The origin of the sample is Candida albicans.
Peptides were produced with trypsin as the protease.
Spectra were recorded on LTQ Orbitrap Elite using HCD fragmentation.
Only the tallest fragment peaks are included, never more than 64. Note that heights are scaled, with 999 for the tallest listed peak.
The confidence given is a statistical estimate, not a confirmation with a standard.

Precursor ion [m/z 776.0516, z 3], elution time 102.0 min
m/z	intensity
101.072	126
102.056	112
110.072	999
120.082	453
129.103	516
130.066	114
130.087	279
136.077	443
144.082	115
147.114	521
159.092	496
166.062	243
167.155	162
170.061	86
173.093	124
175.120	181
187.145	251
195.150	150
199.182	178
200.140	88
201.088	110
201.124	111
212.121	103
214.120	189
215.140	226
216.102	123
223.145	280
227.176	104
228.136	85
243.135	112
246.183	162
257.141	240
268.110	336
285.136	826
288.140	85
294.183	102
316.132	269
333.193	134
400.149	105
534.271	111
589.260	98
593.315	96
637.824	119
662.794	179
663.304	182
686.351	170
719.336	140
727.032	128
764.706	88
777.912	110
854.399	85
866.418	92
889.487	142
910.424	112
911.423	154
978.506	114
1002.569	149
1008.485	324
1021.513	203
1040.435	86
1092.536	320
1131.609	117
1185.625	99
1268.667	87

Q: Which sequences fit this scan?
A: FHGDITC[+57.0215]LNHEIILENSWK
Reliability: 99%

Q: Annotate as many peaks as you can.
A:
110.07: Imm-H
285.14: b2
147.11: y1
129.10: y1-H2O
159.09: Imm-W
120.08: Imm-F
130.09: y1-NH3
187.15: internal IT-CO
257.14: a2
215.14: internal IT
1021.51: y17^2
662.79: b11^2
199.18: internal II-CO
1002.57: y8
889.49: y7
719.34: b12^2
333.19: y2
727.03: y18^3
1131.61: y9
243.14: internal EI
102.06: Imm-E
534.27: y4
227.18: internal II
589.26: b10-H2O^2
200.14: internal LN-CO
1268.67: y10
228.14: internal LN